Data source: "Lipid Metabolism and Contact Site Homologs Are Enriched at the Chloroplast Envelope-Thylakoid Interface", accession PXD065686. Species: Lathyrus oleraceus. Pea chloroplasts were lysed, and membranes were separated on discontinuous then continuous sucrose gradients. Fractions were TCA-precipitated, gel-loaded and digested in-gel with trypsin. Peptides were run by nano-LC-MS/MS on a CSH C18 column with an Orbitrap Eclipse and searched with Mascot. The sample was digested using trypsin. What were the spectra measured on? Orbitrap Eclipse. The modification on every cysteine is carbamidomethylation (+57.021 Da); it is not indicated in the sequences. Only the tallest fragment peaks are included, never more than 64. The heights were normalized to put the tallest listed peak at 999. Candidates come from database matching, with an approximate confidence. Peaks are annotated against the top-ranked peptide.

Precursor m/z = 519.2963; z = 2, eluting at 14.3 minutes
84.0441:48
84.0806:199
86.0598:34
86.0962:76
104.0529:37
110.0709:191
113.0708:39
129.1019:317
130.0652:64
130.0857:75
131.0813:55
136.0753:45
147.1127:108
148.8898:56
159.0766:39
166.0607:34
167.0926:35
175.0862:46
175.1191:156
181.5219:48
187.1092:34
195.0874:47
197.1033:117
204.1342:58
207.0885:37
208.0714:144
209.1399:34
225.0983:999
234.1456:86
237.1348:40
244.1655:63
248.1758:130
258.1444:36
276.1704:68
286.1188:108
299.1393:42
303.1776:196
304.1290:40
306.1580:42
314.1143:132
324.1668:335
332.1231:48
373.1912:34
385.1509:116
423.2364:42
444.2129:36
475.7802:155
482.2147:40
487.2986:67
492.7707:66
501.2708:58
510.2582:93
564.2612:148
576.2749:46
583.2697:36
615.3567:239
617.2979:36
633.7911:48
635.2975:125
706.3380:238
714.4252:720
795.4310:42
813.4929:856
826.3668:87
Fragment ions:
- 175.1191: y_1 +R
- 487.2986: y_4 +QAI
- 615.3567: y_5 +Q
- 714.4252: y_6 +V
- 813.4929: y_7 +V
- 475.7802: y_8(2+) +H
- 225.0983: b_2 +SH
- 324.1668: b_3 +V
- 423.2364: b_4 +V
- 207.0885: b_2-18
- 306.1580: b_3-18
- 197.1033: a_2
- 209.1399: int(HV-28)
- 237.1348: int(HV)
- 84.0441: Imm-Q-17
- 86.0962: Imm-L/I
- 110.0709: Imm-H
Candidate: SHVVQQAIR
Assignment confidence: 99%
Alternatives: nothing close
Modifications: none | Monoisotopic mass: 1036.5778 Da | Precursor mass error: +0.3 ppm | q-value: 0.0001 | Precursor neutral mass: 1036.578 Da | Order not shown by the fragments: Q6-I8